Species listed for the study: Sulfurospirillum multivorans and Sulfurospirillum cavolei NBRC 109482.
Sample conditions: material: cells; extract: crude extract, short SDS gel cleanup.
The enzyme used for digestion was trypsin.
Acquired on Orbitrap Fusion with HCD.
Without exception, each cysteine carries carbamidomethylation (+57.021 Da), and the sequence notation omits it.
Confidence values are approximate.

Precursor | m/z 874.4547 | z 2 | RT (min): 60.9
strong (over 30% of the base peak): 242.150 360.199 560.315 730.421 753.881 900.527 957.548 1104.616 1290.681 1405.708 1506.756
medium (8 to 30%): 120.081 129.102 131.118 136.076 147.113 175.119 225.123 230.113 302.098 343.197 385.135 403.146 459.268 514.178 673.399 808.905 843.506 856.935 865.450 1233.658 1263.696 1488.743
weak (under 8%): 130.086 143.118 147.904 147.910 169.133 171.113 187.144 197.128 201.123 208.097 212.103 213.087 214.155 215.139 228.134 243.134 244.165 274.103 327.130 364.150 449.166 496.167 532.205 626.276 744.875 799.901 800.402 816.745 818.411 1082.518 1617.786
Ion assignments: Imm-F (120.081); GL-28 internal (143.118); GL internal (171.113); y1 (175.119); IT-28 internal (187.144); IT-18 internal (197.128); TV internal (201.123); QT-18 internal (212.103); a2 (214.155); IT internal (215.139); b2-17 (225.123); GGL internal (228.134); QT internal (230.113); b2 (242.150); TDG internal (274.103); DGE internal (302.098); b3 (343.197); y3 (360.199); TDGE internal (403.146); DGEF internal (449.166); y4 (459.268); y5 (560.315); b6-18 (626.276); y6 (673.399); y7 (730.421); y15-18^2+ (744.875); y15^2+ (753.881); y16-18^2+ (808.905); y8 (843.506); parent-18^2+ (865.450); y9 (900.527); y10 (957.548); y11 (1104.616); y12 (1233.658); y13 (1290.681); y14 (1405.708); y15-18 (1488.743); y15 (1506.756); y16-17 (1617.786)
Proposed peptide: IQTDGEFGGLGITVGQR
Confidence: very strong, 99%
Bond coverage: 14 of 16 | From protein: Carboxy-terminal-processing protease (prc2, A0AA86DYI4) | Species: Sulfurospirillum multivorans | Neutral mass: 1746.895 Da | Order not fixed by the main ion series: I1-Q2, G15-Q16